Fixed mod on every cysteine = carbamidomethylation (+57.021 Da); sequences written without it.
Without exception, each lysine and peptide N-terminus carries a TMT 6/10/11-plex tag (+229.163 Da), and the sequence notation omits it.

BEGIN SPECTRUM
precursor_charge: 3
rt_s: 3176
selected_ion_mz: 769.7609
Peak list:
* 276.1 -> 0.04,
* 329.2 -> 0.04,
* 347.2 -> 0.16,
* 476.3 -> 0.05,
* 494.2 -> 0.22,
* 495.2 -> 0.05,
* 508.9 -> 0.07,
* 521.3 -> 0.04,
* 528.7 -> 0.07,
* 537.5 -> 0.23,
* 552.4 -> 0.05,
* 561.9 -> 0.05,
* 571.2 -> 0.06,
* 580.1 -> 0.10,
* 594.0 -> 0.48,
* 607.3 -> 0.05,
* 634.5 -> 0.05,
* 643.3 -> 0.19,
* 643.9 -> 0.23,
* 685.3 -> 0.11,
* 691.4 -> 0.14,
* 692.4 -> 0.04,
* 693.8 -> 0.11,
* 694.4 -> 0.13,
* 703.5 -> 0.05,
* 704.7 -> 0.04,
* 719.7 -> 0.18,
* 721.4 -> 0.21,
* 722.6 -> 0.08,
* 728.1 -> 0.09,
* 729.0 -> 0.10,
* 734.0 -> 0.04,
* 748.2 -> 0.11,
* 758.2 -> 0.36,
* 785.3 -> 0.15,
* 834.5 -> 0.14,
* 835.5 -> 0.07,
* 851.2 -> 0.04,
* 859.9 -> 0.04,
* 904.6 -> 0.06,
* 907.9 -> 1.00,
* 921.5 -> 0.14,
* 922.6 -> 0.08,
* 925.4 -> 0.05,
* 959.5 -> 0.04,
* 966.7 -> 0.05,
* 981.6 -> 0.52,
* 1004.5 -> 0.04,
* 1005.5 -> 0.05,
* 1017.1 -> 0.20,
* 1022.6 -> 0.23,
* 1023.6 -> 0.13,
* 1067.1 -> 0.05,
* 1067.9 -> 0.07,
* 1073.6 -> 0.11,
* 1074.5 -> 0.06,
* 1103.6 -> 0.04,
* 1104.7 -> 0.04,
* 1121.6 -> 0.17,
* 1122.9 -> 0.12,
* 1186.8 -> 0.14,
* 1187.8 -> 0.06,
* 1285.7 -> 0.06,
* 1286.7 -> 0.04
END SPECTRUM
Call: QYGLGPNGGIVTSLNLFATR [firm, 99%]
PTMs: only the fixed ones | Calculated monoisotopic mass: 2306.2586 Da | Precursor error: +1.0 ppm | Matched intensity: 61% | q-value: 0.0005 | Protein: GPN-loop GTPase 1 (GPN1, Q9HCN4) | Protein's organism: Homo sapiens | Measured neutral mass: 2306.261 Da
Assigned peaks: 276.1: y2, 347.2: y3, 494.2: y4, 607.3: y5, 721.4: y6, 834.5: y7, 921.5: y8, 1022.6: y9, 1121.6: y10, 521.3: b2, 691.4: b4, 959.5: b7, 1073.6: b9, 537.5: b9++, 1186.8: b10, 594.0: b10++, 1285.7: b11, 643.3: b11++, 693.8: b12++, 907.9: b16++, 1067.1: b19++, 329.2: y3-H2O, 476.3: y4-H2O, 703.5: y6-H2O, 1004.5: y9-H2O, 1005.5: y9-NH3, 1103.6: y10-H2O, 552.4: y10-H2O++, 634.5: b11-H2O++, 495.2: y4 iso1, 692.4: b4 iso1, 835.5: y7 iso1, 922.6: y8 iso1, 1023.6: y9 iso1, 1074.5: b9 iso1, 1187.8: b10 iso1, 1286.7: b11 iso1

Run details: The sample under study is from Homo sapiens. The study evaluates how the choice of heating temperatures affects the sensitivity of the proteome integral solubility alteration (PISA) thermal shift assay. Human cell line lysate was treated with a ligand (here 10 mM NAD) or control, heated at selected temperatures (52 and 54 °C), and the soluble fractions were compared by TMT-based quantitative proteomics. The enzyme used for digestion was trypsin. Instrument: Orbitrap Fusion, CID. MS2 resolution: low (0.5 m/z tolerance).